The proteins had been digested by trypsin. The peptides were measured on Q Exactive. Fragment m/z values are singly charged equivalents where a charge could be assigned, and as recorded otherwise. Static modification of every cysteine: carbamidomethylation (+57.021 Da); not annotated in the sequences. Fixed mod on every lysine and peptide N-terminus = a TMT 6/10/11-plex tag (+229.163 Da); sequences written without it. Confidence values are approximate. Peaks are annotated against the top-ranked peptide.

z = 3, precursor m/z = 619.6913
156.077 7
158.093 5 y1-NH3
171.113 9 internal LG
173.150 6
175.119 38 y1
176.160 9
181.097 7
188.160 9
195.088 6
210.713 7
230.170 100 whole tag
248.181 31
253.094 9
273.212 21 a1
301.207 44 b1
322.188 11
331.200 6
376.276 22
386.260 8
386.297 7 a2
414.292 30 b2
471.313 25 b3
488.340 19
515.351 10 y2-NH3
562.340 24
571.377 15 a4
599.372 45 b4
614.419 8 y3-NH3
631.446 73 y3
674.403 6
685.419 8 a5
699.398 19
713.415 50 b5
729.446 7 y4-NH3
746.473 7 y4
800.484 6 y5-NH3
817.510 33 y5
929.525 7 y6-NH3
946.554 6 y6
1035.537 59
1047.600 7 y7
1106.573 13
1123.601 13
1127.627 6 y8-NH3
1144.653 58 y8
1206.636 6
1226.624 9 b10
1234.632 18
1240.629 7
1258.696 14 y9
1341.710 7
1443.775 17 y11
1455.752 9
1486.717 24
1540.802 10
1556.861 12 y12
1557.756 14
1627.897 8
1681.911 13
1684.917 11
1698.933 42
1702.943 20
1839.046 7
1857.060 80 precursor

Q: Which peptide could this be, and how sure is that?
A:
1. ALGQNPTEADVKR - 99%

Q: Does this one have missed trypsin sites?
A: 1 altogether: after K12.

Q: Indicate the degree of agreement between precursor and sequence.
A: The calculated value is m/z 619.6913, and the resulting error is 0.0 ppm.

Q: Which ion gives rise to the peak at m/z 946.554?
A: That peak, m/z 946.554, is y6: the last 6 residues (EADVKR), charge 1+.

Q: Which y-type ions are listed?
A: y1, y3, y4, y5, y6, y7, y8, y9, y11 and y12.